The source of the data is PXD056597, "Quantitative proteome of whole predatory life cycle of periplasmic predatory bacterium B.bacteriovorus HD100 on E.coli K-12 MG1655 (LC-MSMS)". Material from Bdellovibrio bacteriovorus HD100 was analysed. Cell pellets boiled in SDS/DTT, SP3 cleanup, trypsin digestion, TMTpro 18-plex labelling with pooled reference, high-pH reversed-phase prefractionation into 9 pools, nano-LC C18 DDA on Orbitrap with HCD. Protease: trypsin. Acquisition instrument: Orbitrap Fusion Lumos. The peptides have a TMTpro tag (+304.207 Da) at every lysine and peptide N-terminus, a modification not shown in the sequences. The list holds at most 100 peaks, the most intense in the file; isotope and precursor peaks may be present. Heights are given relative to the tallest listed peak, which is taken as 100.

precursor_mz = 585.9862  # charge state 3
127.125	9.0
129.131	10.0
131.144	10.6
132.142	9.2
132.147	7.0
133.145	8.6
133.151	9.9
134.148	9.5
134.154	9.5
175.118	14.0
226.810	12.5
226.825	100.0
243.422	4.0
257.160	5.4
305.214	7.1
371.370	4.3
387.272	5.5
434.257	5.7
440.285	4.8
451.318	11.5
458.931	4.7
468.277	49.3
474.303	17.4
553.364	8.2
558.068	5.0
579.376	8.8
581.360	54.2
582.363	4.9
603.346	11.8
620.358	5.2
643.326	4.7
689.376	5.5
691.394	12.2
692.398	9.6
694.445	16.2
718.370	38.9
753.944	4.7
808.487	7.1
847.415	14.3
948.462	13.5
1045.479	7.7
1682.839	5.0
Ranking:
#1 YILNTEDESLVR - 99%
Modified residues: only the fixed ones; Elemental formula: C71[13C]7H127N17[15N]2O26; Precursor error: -0.4 ppm; Intensity explained: 64%; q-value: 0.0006; Source protein: PilZ domain-containing protein (Bd1007, Q6MP57); Order not shown by the fragments: L10-V11
Marked peaks: 127.125 tag reporter, 129.131 tag reporter, 131.144 tag reporter, 132.142 tag reporter, 132.147 tag reporter, 133.145 tag reporter, 133.151 tag reporter, 134.148 tag reporter, 134.154 tag reporter, 175.118 y1, 257.160 y2-NH3, 305.214 whole tag, 387.272 y3, 440.285 a1, 468.277 b1, 474.303 y4, 553.364 a2, 581.360 b2, 582.363 b2 iso1, 603.346 y5, 694.445 b3, 718.370 y6, 808.487 b4, 847.415 y7, 948.462 y8, 1045.479 y9-NH3